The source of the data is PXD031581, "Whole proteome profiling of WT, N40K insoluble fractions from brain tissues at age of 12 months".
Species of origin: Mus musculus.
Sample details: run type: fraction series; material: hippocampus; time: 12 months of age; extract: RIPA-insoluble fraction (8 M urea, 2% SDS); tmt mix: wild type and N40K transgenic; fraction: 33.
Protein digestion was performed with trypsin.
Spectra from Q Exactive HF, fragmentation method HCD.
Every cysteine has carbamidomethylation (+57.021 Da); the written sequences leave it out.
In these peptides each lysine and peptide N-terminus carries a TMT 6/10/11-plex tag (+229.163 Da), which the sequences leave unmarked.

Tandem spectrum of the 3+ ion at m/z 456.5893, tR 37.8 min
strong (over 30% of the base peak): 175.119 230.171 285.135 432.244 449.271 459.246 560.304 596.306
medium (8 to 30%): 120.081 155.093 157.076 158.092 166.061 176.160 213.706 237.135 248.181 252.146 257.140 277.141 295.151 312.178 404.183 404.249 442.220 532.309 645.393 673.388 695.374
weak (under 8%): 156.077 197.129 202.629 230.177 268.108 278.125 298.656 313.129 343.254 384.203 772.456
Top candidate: W(+15.99)QIVHFHR 90%
Formula: C62[13C]4H95N18[15N]O13
Calculated mass: 1366.7461 Da
Mass error: -0.0 ppm
Matched intensity: 75%
Bonds covered: 7 of 7
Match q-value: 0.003
Observed mass: 1366.746 Da
Residues the ladder does not order: none
Annotation: 120.081 immonium F, 158.092 y1-17, 175.119 y1, 230.171 whole tag, 237.135 int. VH, 257.140 int. HF-28, 285.135 int. HF, 295.151 y2-17, 298.656 y4^2, 312.178 y2, 384.203 int. VHF, 404.249 a1, 432.244 b1, 442.220 y3-17, 459.246 y3, 532.309 a2, 560.304 b2, 596.306 y4, 645.393 a3, 673.388 b3, 695.374 y5, 772.456 b4